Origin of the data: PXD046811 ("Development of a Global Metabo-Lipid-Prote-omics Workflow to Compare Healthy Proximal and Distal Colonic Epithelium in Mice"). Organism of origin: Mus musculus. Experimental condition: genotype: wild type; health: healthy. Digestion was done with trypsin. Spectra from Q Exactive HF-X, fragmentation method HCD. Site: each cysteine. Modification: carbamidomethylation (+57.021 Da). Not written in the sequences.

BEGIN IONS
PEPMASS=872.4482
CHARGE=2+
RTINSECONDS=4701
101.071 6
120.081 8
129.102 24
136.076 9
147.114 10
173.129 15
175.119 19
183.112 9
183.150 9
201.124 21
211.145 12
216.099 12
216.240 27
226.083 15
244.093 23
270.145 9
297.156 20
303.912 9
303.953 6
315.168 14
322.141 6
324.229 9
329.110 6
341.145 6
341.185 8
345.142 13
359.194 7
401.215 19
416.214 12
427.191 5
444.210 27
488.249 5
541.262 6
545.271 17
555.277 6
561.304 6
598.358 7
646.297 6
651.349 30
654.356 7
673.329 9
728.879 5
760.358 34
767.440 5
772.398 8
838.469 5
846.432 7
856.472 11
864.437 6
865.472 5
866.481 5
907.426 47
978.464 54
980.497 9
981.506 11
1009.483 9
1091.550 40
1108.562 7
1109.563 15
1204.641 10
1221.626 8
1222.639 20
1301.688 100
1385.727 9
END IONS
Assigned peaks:
129.102	y1-H2O
136.076	Y immonium
147.114	y1
173.129	a2
183.112	b2-H2O
201.124	b2
270.145	b3-H2O
322.141	internal SAY
341.185	b4-H2O
359.194	b4
555.277	y9++
728.879	y12++
772.398	y13++
865.472	y7
866.481	y7 13C
980.497	y8
981.506	y8 13C
1091.550	y9-H2O
1109.563	y9
1204.641	y10-H2O
1222.639	y10
Candidate: VTSAYLQ(+0.98)DIENAYKK
Confidence: 0.80
Could also be: VTSAYLQDIEN(+0.98)AYKK (confidence 0.15)
Taxon: Mus musculus
Precursor neutral mass: 1742.882 Da